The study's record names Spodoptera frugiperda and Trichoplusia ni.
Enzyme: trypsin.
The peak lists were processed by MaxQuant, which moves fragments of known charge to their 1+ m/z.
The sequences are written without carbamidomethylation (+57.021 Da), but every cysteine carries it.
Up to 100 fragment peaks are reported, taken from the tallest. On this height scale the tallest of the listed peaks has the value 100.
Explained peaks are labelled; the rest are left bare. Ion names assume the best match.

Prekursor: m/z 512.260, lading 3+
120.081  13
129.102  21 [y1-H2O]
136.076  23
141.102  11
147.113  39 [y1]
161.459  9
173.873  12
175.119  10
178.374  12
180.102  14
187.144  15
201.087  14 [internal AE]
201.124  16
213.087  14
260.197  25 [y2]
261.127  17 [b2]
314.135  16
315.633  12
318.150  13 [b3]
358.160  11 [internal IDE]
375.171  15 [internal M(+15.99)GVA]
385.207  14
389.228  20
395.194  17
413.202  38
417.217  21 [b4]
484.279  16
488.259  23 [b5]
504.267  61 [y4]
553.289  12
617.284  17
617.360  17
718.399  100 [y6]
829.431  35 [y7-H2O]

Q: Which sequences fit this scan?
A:
1. IM(+15.99)GVAEAETIDELK [high]

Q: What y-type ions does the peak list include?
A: y1, y2, y4 and y6.

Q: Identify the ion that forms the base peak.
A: The peak at m/z 718.399 is y6: the last 6 residues (TIDELK), charge 1+.

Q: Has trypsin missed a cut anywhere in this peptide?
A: No site was missed.